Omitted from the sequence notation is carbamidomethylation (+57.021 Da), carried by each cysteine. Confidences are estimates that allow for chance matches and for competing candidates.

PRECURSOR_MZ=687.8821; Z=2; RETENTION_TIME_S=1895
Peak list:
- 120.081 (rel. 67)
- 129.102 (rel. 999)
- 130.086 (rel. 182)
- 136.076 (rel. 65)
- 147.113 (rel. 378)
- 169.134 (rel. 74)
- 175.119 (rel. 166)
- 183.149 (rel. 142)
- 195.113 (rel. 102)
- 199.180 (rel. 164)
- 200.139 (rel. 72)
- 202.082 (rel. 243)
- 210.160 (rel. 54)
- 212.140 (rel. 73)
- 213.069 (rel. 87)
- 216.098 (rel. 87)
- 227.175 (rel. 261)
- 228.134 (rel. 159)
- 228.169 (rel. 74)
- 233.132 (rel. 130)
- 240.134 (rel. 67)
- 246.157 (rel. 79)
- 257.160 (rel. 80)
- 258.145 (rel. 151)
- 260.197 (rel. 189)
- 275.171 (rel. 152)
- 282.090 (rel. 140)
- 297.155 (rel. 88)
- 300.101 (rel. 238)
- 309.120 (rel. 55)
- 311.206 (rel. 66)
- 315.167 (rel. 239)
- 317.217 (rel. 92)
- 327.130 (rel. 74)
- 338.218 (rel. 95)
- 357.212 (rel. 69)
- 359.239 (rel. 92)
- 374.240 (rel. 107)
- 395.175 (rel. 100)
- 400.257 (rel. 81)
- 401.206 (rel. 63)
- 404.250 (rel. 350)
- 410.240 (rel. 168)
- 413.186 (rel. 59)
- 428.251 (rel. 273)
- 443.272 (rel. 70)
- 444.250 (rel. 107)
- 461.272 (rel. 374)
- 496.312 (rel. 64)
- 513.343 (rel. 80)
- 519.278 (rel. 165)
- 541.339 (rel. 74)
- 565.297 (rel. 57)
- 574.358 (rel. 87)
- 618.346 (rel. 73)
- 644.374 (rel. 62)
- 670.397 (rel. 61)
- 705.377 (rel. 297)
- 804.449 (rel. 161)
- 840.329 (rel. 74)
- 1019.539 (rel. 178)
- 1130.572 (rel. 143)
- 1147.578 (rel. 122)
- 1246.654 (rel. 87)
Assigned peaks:
mz,ion
129.102,y1-H2O
130.086,y1-NH3
147.113,y1
210.160,b2-H2O
228.169,b2
240.134,SGL-H2O internal
258.145,SGL internal
260.197,y2
297.155,VQS-H2O internal
315.167,VQS internal
317.217,y3
338.218,b3-H2O
401.206,VSVD internal
404.250,y4
519.278,y5
565.297,y11-H2O^2
618.346,y6
670.397,b6
705.377,y7
804.449,y8
1019.539,y10
1130.572,y11-NH3
1147.578,y11
1246.654,y12
Likeliest peptide: KVQSQVSVDSGLK
Confidence in the match: confident, 99%
Alternative assignments: none
Chemical formula: C58H103N17O21
Error: -1.3 ppm
Matched intensity: 48%
Bonds covered: 11 of 12
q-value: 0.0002
From protein: TIGR03545 family protein (TDE_1580, Q73MC9)
Location: 250-262
Species: Treponema denticola

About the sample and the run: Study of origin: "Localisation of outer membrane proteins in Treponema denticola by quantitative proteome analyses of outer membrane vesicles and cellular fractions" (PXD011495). The sample under study is from Treponema denticola ATCC 35405. Recorded for this sample: strain: ATCC 35405. The protease used was trypsin. Acquisition was done on Q Exactive.